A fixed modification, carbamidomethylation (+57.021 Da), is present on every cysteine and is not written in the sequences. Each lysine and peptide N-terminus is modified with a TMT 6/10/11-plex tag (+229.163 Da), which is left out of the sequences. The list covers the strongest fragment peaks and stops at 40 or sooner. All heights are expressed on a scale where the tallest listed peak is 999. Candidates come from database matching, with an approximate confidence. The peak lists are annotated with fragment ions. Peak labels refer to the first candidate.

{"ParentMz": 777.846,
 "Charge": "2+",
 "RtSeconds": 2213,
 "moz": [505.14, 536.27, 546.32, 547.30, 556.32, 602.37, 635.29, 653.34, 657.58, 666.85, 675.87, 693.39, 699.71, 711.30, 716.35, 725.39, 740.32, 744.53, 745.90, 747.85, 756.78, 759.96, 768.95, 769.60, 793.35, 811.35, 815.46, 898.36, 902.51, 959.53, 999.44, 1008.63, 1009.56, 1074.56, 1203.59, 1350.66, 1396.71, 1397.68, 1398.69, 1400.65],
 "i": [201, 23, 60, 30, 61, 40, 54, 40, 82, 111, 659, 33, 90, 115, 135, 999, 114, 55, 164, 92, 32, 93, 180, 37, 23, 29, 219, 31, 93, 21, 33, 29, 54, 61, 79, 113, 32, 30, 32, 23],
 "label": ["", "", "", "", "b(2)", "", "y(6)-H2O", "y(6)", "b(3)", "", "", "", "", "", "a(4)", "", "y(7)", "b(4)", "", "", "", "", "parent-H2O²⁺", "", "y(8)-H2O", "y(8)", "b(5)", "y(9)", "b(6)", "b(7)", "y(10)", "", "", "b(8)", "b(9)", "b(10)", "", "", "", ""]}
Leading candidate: YYTSASGDEM[Oxidation]VS
P(correct): 99%
Modified residues: oxidation on M10; Molecular formula: C63[13C]4H100N13[15N]O26S; Monoisotopic mass: 1553.6758 Da; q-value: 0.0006; Protein: Heat shock protein HSP 90-alpha (HSP90AA1, P07900); Residues: 465-476; Neutral mass: 1553.677 Da; Termini: one end was not made by the enzyme; Order not fixed by the main ion series: Y1-Y2, V11-S12

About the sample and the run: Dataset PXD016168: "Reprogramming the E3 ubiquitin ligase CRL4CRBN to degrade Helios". The sample originates from Homo sapiens. Sample conditions: run type: fraction series; strain: Jurkat; material: cells; health: T-cell acute lymphoblastic leukemia cell line; time: 4 hours; tmt channels: vehicle (DMSO) x3, ALV1 1 µM, ALV2 1 µM; fraction: 8. Cleavage enzyme: trypsin. Recorded with CID fragmentation (instrument: Orbitrap Fusion Lumos). Low-resolution MS/MS; allow 0.5 m/z on fragment masses.